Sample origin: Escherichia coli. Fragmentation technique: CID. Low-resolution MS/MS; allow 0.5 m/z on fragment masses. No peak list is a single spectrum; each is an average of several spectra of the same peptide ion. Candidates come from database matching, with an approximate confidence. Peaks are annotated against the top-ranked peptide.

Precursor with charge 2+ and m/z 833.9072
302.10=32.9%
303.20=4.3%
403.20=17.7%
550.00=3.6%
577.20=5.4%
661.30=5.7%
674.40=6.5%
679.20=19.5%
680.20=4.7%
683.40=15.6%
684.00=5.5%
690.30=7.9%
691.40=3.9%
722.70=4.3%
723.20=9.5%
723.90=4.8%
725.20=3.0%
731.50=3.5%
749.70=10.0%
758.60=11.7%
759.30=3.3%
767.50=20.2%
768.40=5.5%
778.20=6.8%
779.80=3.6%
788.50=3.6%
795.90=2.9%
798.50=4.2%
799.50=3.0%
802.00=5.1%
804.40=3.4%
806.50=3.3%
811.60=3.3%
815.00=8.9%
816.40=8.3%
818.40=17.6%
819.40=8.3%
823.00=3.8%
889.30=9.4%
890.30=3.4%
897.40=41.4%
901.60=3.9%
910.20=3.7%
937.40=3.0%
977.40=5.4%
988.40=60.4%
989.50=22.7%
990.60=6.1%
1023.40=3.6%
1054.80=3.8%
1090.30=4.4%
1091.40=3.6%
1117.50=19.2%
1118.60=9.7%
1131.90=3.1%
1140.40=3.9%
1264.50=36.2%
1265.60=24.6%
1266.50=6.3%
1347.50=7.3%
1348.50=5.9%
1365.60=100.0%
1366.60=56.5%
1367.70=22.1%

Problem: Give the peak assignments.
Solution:
302.10,y3
403.20,y4
577.20,b6
661.30,y6-18
679.20,y6
680.20,y6 13C
683.40,b13(2+)
690.30,b7
691.40,b7 13C
767.50,b15(2+)
778.20,y7
818.40,b8
819.40,b8 13C
889.30,b9
890.30,b9 13C
977.40,y9
988.40,b10
989.50,b10 13C
1117.50,b11
1118.60,b11 13C
1264.50,b12
1265.60,b12 13C
1365.60,b13
1366.60,b13 13C

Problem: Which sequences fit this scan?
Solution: HGGPEVLQAVEFTPAD
Estimated confidence: 0.99

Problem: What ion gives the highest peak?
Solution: For m/z 1365.60, the assignment is b13: the first 13 residues (HGGPEVLQAVEFT), charge 1+.

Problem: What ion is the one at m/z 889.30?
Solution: m/z 889.30 = b9; the first 9 residues (HGGPEVLQA), charge 1+.